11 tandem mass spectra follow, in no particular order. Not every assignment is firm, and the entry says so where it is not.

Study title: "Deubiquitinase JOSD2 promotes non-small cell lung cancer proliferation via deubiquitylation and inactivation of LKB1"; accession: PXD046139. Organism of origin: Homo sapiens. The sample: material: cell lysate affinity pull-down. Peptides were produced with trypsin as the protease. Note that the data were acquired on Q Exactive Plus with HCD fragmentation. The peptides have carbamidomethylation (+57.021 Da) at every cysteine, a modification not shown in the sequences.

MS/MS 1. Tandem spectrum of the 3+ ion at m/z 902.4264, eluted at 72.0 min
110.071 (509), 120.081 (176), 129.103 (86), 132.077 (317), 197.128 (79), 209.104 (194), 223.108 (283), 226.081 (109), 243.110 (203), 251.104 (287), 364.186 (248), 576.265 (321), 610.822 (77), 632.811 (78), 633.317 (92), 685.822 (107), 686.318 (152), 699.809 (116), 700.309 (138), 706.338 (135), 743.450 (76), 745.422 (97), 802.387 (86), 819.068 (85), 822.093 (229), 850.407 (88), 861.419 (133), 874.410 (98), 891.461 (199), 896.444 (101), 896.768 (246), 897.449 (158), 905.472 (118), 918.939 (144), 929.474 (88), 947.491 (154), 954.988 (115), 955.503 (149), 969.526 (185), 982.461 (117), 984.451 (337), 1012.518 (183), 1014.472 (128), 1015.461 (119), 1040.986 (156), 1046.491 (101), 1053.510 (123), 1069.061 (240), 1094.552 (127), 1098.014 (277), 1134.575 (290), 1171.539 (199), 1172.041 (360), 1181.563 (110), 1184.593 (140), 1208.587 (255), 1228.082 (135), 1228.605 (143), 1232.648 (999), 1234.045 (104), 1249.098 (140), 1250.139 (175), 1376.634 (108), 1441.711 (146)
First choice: SYLFNIMDTPGHVNFSDEVTAGLR, carrying a sodium ion in place of a proton (+21.982 Da) at an undetermined site [fairly high, 90%]
Fragment assignments: 110.071 Imm-H, 120.081 Imm-F, 223.108 a2, 251.104 b2, 364.186 b3, 699.809 b12++, 700.309 b12++ isotope, 745.422 y7, 850.407 y16++, 896.768 precursor-NH3+++, 918.939 y17++, 929.474 y9-H2O, 947.491 y9, 984.451 y18++, 1040.986 y19++, 1094.552 y10, 1098.014 y20++, 1171.539 y21++, 1172.041 b21-H2O++, 1208.587 y11, 1228.082 y22++

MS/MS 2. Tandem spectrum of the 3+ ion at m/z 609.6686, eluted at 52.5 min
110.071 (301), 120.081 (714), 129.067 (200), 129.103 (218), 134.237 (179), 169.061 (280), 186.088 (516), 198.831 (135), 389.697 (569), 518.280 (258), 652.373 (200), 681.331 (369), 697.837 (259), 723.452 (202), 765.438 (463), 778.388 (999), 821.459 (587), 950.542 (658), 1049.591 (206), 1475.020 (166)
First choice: GQLGRPILDVPYWNAK [fairly high, 90%]
Mods: none; Stretches of unproven order: G1-Q2, L3-D9, W13-K16
Fragment assignments: 129.103 y1-H2O, 169.061 b2-NH3, 186.088 b2, 389.697 y6++, 518.280 y4, 681.331 y5, 778.388 y6, 821.459 y14++, 950.542 b9

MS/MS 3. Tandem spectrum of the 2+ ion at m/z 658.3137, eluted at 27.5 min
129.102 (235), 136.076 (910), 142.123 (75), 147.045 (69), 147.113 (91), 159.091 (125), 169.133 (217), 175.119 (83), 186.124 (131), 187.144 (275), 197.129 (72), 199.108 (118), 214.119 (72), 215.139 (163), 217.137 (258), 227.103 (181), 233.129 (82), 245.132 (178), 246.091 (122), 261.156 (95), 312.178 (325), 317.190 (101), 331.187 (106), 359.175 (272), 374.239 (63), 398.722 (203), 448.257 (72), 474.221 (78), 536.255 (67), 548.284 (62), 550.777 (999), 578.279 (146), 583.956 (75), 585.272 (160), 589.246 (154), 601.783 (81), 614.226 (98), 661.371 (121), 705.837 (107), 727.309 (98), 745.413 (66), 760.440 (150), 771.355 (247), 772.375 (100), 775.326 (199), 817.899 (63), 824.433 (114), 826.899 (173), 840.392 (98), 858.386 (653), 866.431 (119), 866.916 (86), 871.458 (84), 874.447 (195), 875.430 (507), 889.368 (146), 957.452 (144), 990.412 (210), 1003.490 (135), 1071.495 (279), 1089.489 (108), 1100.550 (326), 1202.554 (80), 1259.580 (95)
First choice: IMNVSWSADHR [high, 99%]
Mods: none; Stretches of unproven order: S7-D9
Fragment assignments: 159.091 Imm-W, 175.119 y1, 217.137 a2, 245.132 b2, 312.178 y2, 359.175 b3, 536.255 y9++, 585.272 y5, 771.355 y6, 858.386 y7, 957.452 y8, 1071.495 y9, 1202.554 y10

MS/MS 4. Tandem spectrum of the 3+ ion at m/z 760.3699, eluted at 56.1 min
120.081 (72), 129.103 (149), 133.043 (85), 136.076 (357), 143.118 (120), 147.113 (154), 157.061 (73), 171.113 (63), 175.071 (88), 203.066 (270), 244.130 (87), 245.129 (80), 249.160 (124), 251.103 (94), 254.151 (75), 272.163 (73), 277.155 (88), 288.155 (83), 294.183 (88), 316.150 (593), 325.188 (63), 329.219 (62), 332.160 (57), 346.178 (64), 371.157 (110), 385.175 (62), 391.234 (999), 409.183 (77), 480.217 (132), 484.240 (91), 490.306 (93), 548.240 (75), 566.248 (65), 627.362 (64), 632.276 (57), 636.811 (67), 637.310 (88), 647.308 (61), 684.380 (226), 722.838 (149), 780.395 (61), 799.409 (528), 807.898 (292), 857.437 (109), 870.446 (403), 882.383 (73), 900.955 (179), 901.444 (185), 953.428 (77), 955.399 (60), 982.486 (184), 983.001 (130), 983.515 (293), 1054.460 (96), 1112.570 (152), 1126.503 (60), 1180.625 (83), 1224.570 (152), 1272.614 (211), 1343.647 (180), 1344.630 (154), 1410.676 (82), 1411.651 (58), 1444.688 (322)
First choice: SDIYSVGITACELAN[+0.9840]GHVPFK [high, 99%]
Mods: deamidation on N15; Stretches of unproven order: S1-D2, G7-I8
Fragment assignments: 120.081 Imm-F, 129.103 y1-H2O, 133.043 Imm-C(cam), 136.076 Imm-Y, 143.118 int(GI-CO), 147.113 y1, 171.113 int(GI), 175.071 a2, 203.066 b2, 244.130 int(SVG), 245.129 int(PF), 251.103 int(YS), 254.151 int(GIT-H2O), 272.163 int(GIT), 277.155 y2-NH3, 288.155 a3, 294.183 y2, 316.150 b3, 391.234 y3, 409.183 int(N[+0.9840]GHV), 490.306 y4, 548.240 b5-H2O, 566.248 b5, 627.362 y5, 636.811 y11++, 637.310 y11++ isotope, 647.308 b6-H2O, 684.380 y6, 722.838 y13++, 799.409 y7, 807.898 y15++, 857.437 y16++, 870.446 y8, 900.955 y17++, 982.486 y18++, 983.515 y9, 1112.570 y10, 1272.614 y11, 1343.647 y12, 1444.688 y13

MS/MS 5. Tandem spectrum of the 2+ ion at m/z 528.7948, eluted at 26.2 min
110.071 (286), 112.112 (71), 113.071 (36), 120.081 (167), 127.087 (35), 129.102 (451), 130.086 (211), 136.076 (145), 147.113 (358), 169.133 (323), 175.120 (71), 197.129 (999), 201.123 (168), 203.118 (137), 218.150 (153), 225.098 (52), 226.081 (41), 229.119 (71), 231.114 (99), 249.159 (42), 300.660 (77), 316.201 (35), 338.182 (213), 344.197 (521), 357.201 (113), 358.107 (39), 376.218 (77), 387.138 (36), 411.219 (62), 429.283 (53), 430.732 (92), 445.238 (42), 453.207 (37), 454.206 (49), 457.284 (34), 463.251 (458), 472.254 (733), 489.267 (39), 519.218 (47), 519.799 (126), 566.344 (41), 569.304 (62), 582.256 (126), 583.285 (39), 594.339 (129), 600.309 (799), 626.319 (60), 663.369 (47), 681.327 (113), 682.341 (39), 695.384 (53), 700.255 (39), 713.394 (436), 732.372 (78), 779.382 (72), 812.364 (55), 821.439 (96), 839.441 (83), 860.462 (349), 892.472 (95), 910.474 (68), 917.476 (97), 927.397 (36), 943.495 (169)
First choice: [+26.0157]-LGFLHSGTAK [low, 60%]
Fragment assignments: 110.071 Imm-H, 112.112 a1, 120.081 Imm-F, 129.102 y1-H2O, 130.086 y1-NH3, 147.113 y1, 169.133 a2, 197.129 b2, 201.123 y2-NH3, 218.150 y2, 225.098 int(HS), 300.660 y6++, 316.201 a3, 338.182 int(LHS), 344.197 b3, 357.201 y7++, 376.218 y4, 411.219 b8-H2O++, 429.283 a4, 430.732 y8++, 445.238 y5-H2O, 457.284 b4, 463.251 y5, 566.344 a5, 583.285 y6-NH3, 594.339 b5, 600.309 y6, 695.384 y7-H2O, 713.394 y7, 839.441 b8, 860.462 y8, 892.472 b9-H2O, 910.474 b9, 917.476 y9

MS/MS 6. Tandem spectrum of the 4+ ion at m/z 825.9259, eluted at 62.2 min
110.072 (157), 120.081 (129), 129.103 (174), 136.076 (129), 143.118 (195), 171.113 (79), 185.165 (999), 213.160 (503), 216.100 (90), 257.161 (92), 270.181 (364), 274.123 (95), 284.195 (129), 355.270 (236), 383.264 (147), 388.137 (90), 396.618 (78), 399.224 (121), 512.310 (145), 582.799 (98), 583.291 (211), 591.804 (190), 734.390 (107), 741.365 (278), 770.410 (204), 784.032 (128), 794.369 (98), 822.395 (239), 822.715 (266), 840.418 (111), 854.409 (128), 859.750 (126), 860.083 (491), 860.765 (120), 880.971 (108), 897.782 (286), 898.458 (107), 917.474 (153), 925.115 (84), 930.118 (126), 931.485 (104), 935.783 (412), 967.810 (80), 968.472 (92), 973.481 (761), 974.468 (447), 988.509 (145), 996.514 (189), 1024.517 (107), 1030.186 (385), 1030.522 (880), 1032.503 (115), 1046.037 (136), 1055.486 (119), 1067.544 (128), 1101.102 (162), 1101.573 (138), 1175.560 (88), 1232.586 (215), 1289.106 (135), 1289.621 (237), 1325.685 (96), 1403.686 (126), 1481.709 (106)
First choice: LVGILDILDEEN[+0.9840]RLPQPSDQHFTSAVHQK [medium, 70%] / LVGILDILDEENRLPQ[+0.9840]PSDQHFTSAVHQK [very low, 15%]
Same sequence; the site is what is uncertain.
Fragment assignments for the first candidate: 110.072 Imm-H, 120.081 Imm-F, 129.103 y1-H2O, 143.118 int(GI-CO), 171.113 int(GI), 185.165 a2, 213.160 b2, 257.161 y2-H2O, 270.181 b3, 284.195 int(GIL), 355.270 a4, 383.264 b4, 399.224 int(GILD), 582.799 y10-H2O++, 583.291 y10-NH3++, 591.804 y10++, 741.365 y13++, 770.410 y7, 859.750 y22+++, 917.474 y8, 935.783 y24+++, 973.481 y25+++, 988.509 y17++, 1030.186 y27+++, 1030.522 y27+++ isotope, 1046.037 y18++, 1232.586 y21++, 1289.106 y22++, 1325.685 b12, 1481.709 y13

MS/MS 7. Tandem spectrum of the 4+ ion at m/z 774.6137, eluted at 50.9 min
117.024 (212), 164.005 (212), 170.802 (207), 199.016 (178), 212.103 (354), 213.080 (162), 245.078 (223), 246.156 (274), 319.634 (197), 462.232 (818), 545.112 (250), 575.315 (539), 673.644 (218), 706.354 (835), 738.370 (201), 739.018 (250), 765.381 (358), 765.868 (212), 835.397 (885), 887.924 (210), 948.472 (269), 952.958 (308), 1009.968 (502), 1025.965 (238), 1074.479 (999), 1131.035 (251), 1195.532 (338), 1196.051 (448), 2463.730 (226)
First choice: PNPETKPARPDPIDMDEDELEMLSEAR [fairly high, 90%]
Mods: none; Stretches of unproven order: P1-N2, P3-D16, E17-D18, S24-E25, A26-R27
Fragment assignments: 212.103 b2, 245.078 int(DE), 246.156 y2, 462.232 y4, 575.315 y5, 673.644 b18+++, 706.354 y6, 835.397 y7, 887.924 b16++, 948.472 y8, 1009.968 b18++, 1074.479 b19++, 1131.035 b20++, 1195.532 b21++

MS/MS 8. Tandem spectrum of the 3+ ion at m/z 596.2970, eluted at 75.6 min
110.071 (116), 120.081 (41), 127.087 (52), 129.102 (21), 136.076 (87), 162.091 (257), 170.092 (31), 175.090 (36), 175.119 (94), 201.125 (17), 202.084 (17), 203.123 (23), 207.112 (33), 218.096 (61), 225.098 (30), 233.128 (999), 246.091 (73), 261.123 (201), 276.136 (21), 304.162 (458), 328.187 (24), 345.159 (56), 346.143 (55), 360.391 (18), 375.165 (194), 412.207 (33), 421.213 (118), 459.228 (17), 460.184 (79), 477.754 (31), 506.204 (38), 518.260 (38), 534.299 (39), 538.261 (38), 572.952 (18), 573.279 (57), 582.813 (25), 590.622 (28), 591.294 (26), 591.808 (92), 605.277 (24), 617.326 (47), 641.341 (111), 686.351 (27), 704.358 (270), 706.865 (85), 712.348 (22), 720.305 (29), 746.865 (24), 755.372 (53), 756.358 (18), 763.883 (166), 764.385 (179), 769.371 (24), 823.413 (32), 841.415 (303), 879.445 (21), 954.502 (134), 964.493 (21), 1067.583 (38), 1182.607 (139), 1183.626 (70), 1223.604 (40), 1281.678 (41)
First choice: [+26.0157]-AYNMVDIIHSVVDER [medium, 80%]
Fragment assignments: 110.071 Imm-H, 136.076 Imm-Y, 175.119 y1, 218.096 int(NM-CO), 225.098 int(HS), 233.128 a2, 246.091 int(NM), 261.123 b2, 304.162 y2, 328.187 int(VDI), 345.159 int(NMV), 346.143 int(MVD), 375.165 b3, 412.207 y7-H2O++, 421.213 y7++, 459.228 int(MVDI), 460.184 int(NMVD), 477.754 y8++, 506.204 b4, 518.260 y4, 534.299 y9++, 590.622 precursor-NH3+++, 591.808 y10++, 605.277 b5, 617.326 y5, 641.341 y11++, 686.351 y6-H2O, 704.358 y6, 706.865 y12++, 720.305 b6, 755.372 y13-NH3++, 763.883 y13++, 764.385 y13++ isotope, 823.413 y7-H2O, 841.415 y7, 954.502 y8, 1067.583 y9, 1182.607 y10, 1281.678 y11

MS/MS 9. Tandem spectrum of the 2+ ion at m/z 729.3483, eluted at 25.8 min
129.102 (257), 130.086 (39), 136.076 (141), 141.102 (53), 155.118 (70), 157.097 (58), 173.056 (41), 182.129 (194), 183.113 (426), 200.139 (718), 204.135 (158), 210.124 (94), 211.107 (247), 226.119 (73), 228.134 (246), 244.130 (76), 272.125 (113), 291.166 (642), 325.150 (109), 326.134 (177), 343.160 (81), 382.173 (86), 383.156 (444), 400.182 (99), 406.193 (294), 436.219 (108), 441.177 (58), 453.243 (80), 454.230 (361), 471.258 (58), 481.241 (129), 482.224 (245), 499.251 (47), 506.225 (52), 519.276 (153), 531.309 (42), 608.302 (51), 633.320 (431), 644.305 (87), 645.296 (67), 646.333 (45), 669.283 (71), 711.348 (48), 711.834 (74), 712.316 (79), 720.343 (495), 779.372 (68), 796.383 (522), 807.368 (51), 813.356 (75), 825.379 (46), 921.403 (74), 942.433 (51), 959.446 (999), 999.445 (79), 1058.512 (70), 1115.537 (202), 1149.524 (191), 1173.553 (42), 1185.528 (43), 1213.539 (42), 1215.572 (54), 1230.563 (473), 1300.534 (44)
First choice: unassigned

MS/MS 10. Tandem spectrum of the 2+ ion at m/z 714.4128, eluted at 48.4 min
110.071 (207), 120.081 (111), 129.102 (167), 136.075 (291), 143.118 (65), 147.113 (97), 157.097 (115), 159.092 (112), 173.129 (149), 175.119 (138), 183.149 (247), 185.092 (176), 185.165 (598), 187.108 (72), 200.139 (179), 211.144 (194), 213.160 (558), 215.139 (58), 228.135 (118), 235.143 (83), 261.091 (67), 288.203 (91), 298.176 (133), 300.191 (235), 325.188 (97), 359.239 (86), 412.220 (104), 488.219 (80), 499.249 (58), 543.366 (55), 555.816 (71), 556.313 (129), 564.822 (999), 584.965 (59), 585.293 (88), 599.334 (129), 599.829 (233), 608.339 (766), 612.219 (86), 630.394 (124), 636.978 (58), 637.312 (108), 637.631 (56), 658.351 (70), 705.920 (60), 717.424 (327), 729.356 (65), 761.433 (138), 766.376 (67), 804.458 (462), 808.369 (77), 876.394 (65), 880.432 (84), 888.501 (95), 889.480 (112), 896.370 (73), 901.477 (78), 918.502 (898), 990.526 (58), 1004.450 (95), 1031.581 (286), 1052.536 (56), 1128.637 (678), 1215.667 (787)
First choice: IVSPLNSSSALALR [high, 99%]
Mods: none; Stretches of unproven order: I1-V2, A10-L11
Fragment assignments: 157.097 int(SP-CO), 175.119 y1, 183.149 int(PL-CO), 185.092 int(SP), 185.165 a2, 187.108 int(VS), 200.139 int(LN-CO), 211.144 int(PL), 213.160 b2, 228.135 int(LN), 288.203 y2, 298.176 int(SPL), 300.191 b3, 325.188 int(PLN), 359.239 y3, 412.220 int(SPLN), 499.249 int(PLNSS), 543.366 y5, 555.816 y11-H2O++, 556.313 y11-NH3++, 564.822 y11++, 599.334 y12-H2O++, 599.829 y12-NH3++, 608.339 y12++, 630.394 y6, 717.424 y7, 804.458 y8, 901.477 y9-NH3, 918.502 y9, 1031.581 y10, 1128.637 y11, 1215.667 y12

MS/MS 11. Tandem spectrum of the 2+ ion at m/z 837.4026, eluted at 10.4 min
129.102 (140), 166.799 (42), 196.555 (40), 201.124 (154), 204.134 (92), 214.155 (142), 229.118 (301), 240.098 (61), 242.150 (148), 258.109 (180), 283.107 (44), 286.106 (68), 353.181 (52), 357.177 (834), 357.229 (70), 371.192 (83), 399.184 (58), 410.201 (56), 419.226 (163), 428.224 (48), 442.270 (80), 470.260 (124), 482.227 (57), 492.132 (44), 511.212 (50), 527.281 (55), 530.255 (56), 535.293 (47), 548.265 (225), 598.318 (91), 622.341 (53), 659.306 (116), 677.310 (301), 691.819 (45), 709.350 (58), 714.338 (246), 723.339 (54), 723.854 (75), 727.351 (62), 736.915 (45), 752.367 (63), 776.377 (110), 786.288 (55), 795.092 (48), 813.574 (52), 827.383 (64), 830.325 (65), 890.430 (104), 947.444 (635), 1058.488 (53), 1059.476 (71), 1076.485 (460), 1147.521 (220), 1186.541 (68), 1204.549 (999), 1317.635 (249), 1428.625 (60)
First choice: unidentified